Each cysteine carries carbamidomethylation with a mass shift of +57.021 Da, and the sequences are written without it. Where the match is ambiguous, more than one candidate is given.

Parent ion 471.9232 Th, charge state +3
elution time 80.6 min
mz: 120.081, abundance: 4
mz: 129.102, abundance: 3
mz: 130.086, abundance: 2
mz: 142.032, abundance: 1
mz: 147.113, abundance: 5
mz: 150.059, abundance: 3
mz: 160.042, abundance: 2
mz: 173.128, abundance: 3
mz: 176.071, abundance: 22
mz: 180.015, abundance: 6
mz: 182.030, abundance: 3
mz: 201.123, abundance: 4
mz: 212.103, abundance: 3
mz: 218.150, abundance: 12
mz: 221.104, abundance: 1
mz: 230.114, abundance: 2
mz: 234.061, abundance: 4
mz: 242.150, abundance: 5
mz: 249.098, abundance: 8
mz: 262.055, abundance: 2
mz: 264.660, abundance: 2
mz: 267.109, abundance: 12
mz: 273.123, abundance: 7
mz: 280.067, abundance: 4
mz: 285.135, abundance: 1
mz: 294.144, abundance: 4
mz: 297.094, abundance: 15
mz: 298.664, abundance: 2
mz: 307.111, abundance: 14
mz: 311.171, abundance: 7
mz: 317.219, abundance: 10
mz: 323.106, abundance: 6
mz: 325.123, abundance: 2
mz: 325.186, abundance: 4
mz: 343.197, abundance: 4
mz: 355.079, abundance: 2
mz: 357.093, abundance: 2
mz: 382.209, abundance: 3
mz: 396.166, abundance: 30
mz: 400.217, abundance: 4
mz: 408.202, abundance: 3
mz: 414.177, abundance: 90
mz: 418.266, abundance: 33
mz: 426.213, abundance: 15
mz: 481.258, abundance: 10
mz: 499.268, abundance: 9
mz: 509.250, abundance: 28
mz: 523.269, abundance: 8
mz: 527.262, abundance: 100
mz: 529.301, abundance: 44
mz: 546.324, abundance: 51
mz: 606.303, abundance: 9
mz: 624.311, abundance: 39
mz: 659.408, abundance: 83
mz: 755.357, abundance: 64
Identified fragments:
| m/z | ion |
|---|---|
| 147.11 | y1 +K |
| 218.15 | y2 +A |
| 317.22 | y3 +V |
| 418.27 | y4 +T |
| 546.32 | y5 +Q |
| 659.41 | y6 +L |
| 267.11 | b2 +EH |
| 414.18 | b3 +F |
| 527.26 | b4 +L |
| 624.31 | b5 +P |
| 755.36 | b6 +M |
| 129.10 | y1-H2O |
| 130.09 | y1-NH3 |
| 201.12 | y2-NH3 |
| 529.30 | y5-NH3 |
| 264.66 | y5-H2O++ |
| 249.10 | b2-H2O |
| 396.17 | b3-H2O |
| 509.25 | b4-H2O |
| 606.30 | b5-H2O |
| 499.27 | a4 |
| 212.10 | internal-QT-H2O |
| 230.11 | internal-QT |
| 242.15 | internal-LQ |
| 285.14 | internal-HF |
| 325.19 | internal-LQT-H2O |
| 343.20 | internal-LQT |
| 400.22 | internal-QTVA |
| 120.08 | immonium F |
Best match: EHFLPMLQTVAK, probability 0.99
Monoisotopic mass: 1412.7486 Da
Explained intensity: 81%
From protein: Myosin light polypeptide 6 (MYL6, P60660)
Taxon: Homo sapiens
Neutral mass: 1412.748 Da
Order taken from the database: E1-H2

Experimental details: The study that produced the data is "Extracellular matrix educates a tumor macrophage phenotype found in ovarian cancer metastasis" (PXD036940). Species of origin: Homo sapiens. Conditions of this sample: clinical group: ovarian cancer metastasis; extract: ECM enrichment, urea solubilization, trypsin digest. Enzyme: trypsin. The instrument was Q Exactive.